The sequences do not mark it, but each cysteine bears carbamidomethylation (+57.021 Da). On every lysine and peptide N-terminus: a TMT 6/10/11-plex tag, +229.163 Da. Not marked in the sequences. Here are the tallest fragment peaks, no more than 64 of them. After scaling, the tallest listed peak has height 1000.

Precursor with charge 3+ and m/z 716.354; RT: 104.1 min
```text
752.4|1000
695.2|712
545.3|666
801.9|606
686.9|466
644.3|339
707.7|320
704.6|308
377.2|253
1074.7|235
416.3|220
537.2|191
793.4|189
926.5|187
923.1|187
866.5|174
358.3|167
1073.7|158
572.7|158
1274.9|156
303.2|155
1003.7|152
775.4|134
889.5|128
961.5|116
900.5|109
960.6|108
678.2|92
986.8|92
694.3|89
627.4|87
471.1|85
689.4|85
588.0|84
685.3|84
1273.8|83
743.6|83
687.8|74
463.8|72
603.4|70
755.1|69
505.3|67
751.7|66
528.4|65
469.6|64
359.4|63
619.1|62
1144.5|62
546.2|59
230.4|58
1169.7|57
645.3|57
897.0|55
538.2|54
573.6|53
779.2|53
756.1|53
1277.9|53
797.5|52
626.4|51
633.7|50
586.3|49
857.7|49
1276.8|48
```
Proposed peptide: M[Oxidation]PPPEEFANNMVEIQR (near certain, 99%)
Mods: oxidation on M1
Molecular formula: C90[13C]4H148N23[15N]O29S2
Backbone bonds with an ion: 11 of 15
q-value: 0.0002
Protein match: E3 ubiquitin-protein ligase HERC2 (PAPYR_6903, A0ABQ8UH86)
Neutral mass: 2146.040 Da
Residues the ladder does not order: P2-E5, Q15-R16
Labelled peaks: 303.2 (y2), 377.2 (b1), 416.3 (y3), 528.4 (y4-NH3), 545.3 (y4), 546.2 (y4 M+1), 572.7 (b8(2+)), 626.4 (y5-H2O), 627.4 (y5-NH3), 644.3 (y5), 645.3 (y5 M+1), 686.9 (b10(2+)), 743.6 (b11-H2O(2+)), 752.4 (b11(2+)), 775.4 (y6), 793.4 (b12-H2O(2+) or b12-NH3(2+)), 797.5 (b5), 801.9 (b12(2+)), 866.5 (b13(2+)), 889.5 (y7), 923.1 (b14(2+)), 926.5 (b6), 1073.7 (b7), 1074.7 (y9), 1144.5 (b8)

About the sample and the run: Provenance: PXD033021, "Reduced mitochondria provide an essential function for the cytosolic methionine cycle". Sampled organism(s): Paratrimastix pyriformis. The sample: material: cells; tmt channels: differential centrifugation subcellular fractions (LOPIT). Protein digestion was performed with trypsin. Instrument: Orbitrap Fusion (fragmentation by CID). Fragment m/z values are accurate only to about 0.5.